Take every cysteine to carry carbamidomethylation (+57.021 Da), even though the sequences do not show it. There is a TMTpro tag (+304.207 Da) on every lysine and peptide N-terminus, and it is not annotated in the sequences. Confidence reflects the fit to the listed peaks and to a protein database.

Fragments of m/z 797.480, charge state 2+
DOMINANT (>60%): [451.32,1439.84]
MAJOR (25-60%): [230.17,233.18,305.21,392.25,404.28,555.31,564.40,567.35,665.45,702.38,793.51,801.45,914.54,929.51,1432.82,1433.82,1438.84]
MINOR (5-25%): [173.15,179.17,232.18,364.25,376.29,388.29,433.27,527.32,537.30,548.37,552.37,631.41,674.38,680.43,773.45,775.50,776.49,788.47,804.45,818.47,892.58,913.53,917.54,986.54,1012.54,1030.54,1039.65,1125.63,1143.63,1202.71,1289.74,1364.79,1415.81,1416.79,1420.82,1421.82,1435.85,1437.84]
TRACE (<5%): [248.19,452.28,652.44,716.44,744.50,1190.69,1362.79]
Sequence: SYFVQTLK (very high, 99%)
Calculated mass: 1592.9423 Da
Backbone bonds with an ion: 7 of 7
Species: Homo sapiens
Peak identities: y1 451.32, y2 564.40, y3 665.45, y4 793.51, y5 892.58, y6 1039.65, y7 1202.71, b1 392.25, b2 555.31, b3 702.38, b4 801.45, b5 929.51, b7 1143.63, y4-H2O 775.50, y4-NH3 776.49, b2-H2O 537.30, b6-H2O 1012.54, b7-H2O 1125.63, a1 364.25, a2 527.32, a3 674.38, a4 773.45, p-H2O^2+ 788.47, cleaved tag 305.21

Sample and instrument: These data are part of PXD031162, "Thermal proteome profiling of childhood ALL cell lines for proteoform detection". The sample material stems from Homo sapiens. Conditions of this sample: material: cells; health: childhood B cell precursor acute lymphoblastic leukemia; extract: soluble protein after heat treatment; fraction: 56. Protein digestion was performed with trypsin. Instrument: Q Exactive HF, HCD.